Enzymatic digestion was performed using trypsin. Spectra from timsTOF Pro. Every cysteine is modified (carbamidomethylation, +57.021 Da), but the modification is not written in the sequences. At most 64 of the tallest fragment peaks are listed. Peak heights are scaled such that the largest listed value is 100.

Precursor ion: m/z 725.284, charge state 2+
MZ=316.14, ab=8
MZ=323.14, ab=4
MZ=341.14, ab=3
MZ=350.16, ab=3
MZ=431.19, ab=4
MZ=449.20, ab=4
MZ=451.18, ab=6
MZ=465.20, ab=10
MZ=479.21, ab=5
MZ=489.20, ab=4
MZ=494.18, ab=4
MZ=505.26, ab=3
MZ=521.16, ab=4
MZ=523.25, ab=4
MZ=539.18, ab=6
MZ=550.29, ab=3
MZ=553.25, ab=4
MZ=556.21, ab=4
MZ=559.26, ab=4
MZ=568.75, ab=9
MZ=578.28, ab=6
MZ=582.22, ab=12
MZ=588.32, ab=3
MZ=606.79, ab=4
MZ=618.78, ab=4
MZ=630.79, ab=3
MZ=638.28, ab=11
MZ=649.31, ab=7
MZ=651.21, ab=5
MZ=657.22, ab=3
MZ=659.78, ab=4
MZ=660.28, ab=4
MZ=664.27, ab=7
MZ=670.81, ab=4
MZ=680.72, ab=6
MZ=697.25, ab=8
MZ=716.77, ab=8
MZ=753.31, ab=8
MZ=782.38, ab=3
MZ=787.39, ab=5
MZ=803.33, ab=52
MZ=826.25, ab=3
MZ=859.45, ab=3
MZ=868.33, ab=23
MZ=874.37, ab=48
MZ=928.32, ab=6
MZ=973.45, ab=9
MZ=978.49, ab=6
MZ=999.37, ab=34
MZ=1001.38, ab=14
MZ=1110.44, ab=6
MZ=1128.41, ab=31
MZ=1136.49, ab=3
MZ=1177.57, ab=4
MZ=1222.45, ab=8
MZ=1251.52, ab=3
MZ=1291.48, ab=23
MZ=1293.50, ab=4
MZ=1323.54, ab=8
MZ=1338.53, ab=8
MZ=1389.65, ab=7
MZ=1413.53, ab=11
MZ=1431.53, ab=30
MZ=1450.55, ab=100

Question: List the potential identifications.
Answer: SAYEMDDDGYAGR
Assignment confidence: 0.99

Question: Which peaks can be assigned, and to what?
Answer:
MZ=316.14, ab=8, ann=n/a
MZ=323.14, ab=4, ann=n/a
MZ=341.14, ab=3, ann=n/a
MZ=350.16, ab=3, ann=n/a
MZ=431.19, ab=4, ann=n/a
MZ=449.20, ab=4, ann=n/a
MZ=451.18, ab=6, ann=b4
MZ=465.20, ab=10, ann=n/a
MZ=479.21, ab=5, ann=n/a
MZ=489.20, ab=4, ann=n/a
MZ=494.18, ab=4, ann=n/a
MZ=505.26, ab=3, ann=n/a
MZ=521.16, ab=4, ann=n/a
MZ=523.25, ab=4, ann=y5
MZ=539.18, ab=6, ann=YEMD internal
MZ=550.29, ab=3, ann=n/a
MZ=553.25, ab=4, ann=n/a
MZ=556.21, ab=4, ann=y10-17^2
MZ=559.26, ab=4, ann=n/a
MZ=568.75, ab=9, ann=n/a
MZ=578.28, ab=6, ann=n/a
MZ=582.22, ab=12, ann=b5
MZ=588.32, ab=3, ann=n/a
MZ=606.79, ab=4, ann=n/a
MZ=618.78, ab=4, ann=n/a
MZ=630.79, ab=3, ann=n/a
MZ=638.28, ab=11, ann=y6
MZ=649.31, ab=7, ann=n/a
MZ=651.21, ab=5, ann=n/a
MZ=657.22, ab=3, ann=n/a
MZ=659.78, ab=4, ann=n/a
MZ=660.28, ab=4, ann=n/a
MZ=664.27, ab=7, ann=n/a
MZ=670.81, ab=4, ann=n/a
MZ=680.72, ab=6, ann=n/a
MZ=697.25, ab=8, ann=b6
MZ=716.77, ab=8, ann=parent-17^2
MZ=753.31, ab=8, ann=y7
MZ=782.38, ab=3, ann=n/a
MZ=787.39, ab=5, ann=n/a
MZ=803.33, ab=52, ann=n/a
MZ=826.25, ab=3, ann=n/a
MZ=859.45, ab=3, ann=n/a
MZ=868.33, ab=23, ann=y8
MZ=874.37, ab=48, ann=n/a
MZ=928.32, ab=6, ann=n/a
MZ=973.45, ab=9, ann=n/a
MZ=978.49, ab=6, ann=n/a
MZ=999.37, ab=34, ann=y9
MZ=1001.38, ab=14, ann=n/a
MZ=1110.44, ab=6, ann=n/a
MZ=1128.41, ab=31, ann=y10
MZ=1136.49, ab=3, ann=n/a
MZ=1177.57, ab=4, ann=n/a
MZ=1222.45, ab=8, ann=n/a
MZ=1251.52, ab=3, ann=n/a
MZ=1291.48, ab=23, ann=y11
MZ=1293.50, ab=4, ann=n/a
MZ=1323.54, ab=8, ann=n/a
MZ=1338.53, ab=8, ann=n/a
MZ=1389.65, ab=7, ann=n/a
MZ=1413.53, ab=11, ann=n/a
MZ=1431.53, ab=30, ann=n/a
MZ=1450.55, ab=100, ann=n/a

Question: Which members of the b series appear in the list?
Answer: b4, b5 and b6.

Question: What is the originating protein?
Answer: Uncharacterized protein (PDIGIT_LOCUS8085, A0A9W4UFI9), residues 18 to 30.